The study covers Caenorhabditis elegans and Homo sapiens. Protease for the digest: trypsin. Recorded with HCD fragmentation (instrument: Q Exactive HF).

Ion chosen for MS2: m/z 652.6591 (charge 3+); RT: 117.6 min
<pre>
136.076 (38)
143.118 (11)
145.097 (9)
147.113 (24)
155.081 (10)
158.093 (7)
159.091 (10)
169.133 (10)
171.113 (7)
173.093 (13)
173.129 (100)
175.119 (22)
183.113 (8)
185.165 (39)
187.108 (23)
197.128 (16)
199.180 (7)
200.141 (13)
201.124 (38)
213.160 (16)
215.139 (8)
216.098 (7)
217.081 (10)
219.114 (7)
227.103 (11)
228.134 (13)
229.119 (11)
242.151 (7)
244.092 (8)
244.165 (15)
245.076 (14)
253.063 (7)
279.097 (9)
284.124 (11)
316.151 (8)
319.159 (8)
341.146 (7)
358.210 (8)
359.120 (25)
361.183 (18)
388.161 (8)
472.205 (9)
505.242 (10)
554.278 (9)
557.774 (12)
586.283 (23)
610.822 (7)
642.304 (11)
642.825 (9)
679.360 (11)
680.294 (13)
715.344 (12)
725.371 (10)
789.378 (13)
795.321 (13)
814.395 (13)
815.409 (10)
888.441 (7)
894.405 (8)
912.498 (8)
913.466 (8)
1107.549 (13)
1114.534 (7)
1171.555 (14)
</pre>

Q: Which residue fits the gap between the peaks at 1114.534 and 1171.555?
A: It works out to 57.021, which fits glycine (G) (residue mass 57.021).

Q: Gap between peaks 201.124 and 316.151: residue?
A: The distance between the peaks is 115.027, which fits the residue mass of aspartate (D), 115.027.

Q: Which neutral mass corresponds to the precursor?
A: 1954.955 Da = 3 × (m/z − 1.00728).

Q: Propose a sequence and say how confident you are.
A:
1. SLDENLLGPEVFHM[+15.9949]NPK - secure

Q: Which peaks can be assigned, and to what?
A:
147.113 → y1
173.129 → a2
183.113 → b2-18
201.124 → b2
244.165 → y2
284.124 → int(GPE)
316.151 → b3
358.210 → y3
359.120 → int(DEN)
472.205 → int(LDEN)
505.242 → y4
557.774 → y9^2+
586.283 → y10^2+
610.822 → y11-64^2+
642.304 → y5
642.825 → y11^2+
725.371 → y6-64
789.378 → y6
888.441 → y7
1114.534 → y9
1171.555 → y10

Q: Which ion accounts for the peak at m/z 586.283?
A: The annotation at m/z 586.283 is y10^2+, which stands for the last 10 residues (GPEVFHMNPK), charge 2+.

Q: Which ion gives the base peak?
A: It is a2 at m/z 173.129: the first 2 residues (SL), charge 1+, minus CO.